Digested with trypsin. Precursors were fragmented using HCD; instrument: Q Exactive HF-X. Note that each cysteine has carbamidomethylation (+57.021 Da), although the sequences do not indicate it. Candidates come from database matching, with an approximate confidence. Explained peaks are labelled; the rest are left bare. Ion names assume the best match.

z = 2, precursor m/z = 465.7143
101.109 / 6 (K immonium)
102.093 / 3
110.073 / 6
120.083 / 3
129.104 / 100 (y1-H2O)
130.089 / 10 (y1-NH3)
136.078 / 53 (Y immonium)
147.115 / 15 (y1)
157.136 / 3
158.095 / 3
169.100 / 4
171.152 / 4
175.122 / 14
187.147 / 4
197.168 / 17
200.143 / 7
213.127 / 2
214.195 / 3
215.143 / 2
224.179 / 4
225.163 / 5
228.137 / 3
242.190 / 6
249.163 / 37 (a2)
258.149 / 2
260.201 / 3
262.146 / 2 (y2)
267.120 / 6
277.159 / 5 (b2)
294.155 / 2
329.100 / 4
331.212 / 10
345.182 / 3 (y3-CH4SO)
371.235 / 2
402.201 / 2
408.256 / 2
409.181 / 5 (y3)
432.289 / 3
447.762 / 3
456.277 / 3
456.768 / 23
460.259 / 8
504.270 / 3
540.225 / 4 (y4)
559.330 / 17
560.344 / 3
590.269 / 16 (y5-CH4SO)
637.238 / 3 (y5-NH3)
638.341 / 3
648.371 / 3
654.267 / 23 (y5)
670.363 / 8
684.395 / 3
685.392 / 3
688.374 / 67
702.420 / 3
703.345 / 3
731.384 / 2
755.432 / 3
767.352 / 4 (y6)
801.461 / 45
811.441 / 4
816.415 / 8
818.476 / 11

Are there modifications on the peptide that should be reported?
Yes. On the peptide: oxidation on M5.

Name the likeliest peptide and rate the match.
YINMM[+15.9949]DK
Reliability: probable, 95%
Alternatives: none in contention

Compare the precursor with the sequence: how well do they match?
The theoretical value, m/z 465.7066, yields a relative error of +16.5 ppm.

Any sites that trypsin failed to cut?
The peptide contains none.